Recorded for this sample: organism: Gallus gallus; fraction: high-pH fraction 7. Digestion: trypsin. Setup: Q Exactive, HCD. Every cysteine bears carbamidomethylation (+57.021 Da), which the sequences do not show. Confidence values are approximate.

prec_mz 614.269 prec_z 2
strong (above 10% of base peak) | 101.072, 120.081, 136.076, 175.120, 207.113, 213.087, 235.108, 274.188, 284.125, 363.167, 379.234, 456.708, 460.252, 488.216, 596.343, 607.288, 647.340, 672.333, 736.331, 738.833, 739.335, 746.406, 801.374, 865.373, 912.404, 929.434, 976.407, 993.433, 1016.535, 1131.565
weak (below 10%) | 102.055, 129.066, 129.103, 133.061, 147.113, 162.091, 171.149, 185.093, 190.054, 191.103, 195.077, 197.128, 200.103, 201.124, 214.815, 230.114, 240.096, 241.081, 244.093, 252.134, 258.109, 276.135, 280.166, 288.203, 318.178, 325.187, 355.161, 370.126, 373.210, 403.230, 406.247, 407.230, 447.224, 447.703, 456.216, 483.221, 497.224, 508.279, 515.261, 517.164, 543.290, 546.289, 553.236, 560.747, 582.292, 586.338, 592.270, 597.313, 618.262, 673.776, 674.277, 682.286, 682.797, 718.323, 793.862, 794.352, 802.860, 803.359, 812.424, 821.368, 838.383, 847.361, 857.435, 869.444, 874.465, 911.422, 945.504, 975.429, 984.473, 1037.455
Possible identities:
1) SFQEEM(+15.99)GEVR (prob. 0.99)
Mods: oxidation on M6
Monoisotopic mass: 1226.5238 Da
Backbone bonds with an ion: 8 of 9
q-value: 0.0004
Source protein: Marker of proliferation Ki-67 (MKI67, A0A8V0XI12)
Position in protein: 1533-1542
Organism: Gallus gallus
Fragment assignments:
| m/z | ion |
|---|---|
| 207.113 | a2 |
| 865.373 | y7 |
| 101.072 | imm(Q) |
| 801.374 | y7-CH4SO |
| 488.216 | y8-H2O²⁺ |
| 736.331 | y6 |
| 993.433 | y8 |
| 235.108 | b2 |
| 460.252 | y4 |
| 274.188 | y2 |
| 929.434 | y8-CH4SO |
| 175.120 | y1 |
| 120.081 | imm(F) |
| 607.288 | y5 |
| 672.333 | y6-CH4SO |
| 976.407 | y8-NH3 |
| 363.167 | b3 |
| 543.290 | y5-CH4SO |
| 975.429 | y8-H2O |
| 718.323 | y6-H2O |
| 847.361 | y7-H2O |
| 403.230 | y3 |
| 102.055 | imm(E) |
| 497.224 | y8²⁺ |